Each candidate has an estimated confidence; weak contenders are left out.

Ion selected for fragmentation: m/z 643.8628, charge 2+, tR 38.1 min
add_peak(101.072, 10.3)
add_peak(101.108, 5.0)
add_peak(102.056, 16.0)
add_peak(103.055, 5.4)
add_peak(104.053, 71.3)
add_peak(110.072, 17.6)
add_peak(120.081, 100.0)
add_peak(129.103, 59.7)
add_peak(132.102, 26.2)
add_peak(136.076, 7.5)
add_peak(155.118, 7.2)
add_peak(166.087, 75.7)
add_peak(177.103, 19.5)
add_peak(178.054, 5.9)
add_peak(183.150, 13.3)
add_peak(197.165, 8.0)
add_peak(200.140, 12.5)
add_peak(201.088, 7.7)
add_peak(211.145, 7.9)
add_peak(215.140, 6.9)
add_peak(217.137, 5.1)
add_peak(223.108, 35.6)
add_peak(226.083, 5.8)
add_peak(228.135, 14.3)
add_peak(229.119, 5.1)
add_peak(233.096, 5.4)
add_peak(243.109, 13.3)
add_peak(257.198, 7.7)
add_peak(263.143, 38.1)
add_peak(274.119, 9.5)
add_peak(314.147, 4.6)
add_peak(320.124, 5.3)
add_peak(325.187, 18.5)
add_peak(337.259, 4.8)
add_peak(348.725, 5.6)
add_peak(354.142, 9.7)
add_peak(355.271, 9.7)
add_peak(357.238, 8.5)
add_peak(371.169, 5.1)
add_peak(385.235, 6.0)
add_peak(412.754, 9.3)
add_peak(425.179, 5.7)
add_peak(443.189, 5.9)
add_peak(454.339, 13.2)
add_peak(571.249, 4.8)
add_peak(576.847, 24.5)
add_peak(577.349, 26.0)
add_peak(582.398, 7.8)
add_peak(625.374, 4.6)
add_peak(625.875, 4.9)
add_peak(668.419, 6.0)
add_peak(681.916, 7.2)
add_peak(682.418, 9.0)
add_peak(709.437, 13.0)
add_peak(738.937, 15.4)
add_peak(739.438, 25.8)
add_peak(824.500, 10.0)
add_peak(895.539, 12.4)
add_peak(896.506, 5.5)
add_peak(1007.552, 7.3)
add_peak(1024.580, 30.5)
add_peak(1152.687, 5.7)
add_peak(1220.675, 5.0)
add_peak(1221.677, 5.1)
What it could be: {"KLLVQNQAEMI": 0.99}
Modified residues: none | Chemical formula: C56H99N15O17S | Precursor mass error: +3.6 ppm | Matched intensity: 30% | Cleavages seen: 8 of 10 | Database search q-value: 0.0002 | Source protein: ADP/ATP translocase (BOX15_Mlig015634g1, A0A267FYQ0) | Position in protein: 38-48 | Protein's organism: Macrostomum lignano | Observed mass: 1285.711 Da
Explained peaks:
101.072	immonium Q
101.108	a1
102.056	immonium E
104.053	immonium M
132.102	y1
263.143	y2
314.147	internal-NQA
337.259	b3-H2O
348.725	b6 2+
355.271	b3
371.169	internal-QNQ
412.754	b7 2+
443.189	internal-NQAE
454.339	b4
582.398	b5
824.500	b7
895.539	b8
1007.552	b9-NH3
1024.580	b9

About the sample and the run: organism=Macrostomum lignano. Recorded for this sample: strain: DV1; material: tail tissue; extract: deglycosylated. Proteolysis: Lys-N. These are HCD spectra acquired on Q Exactive.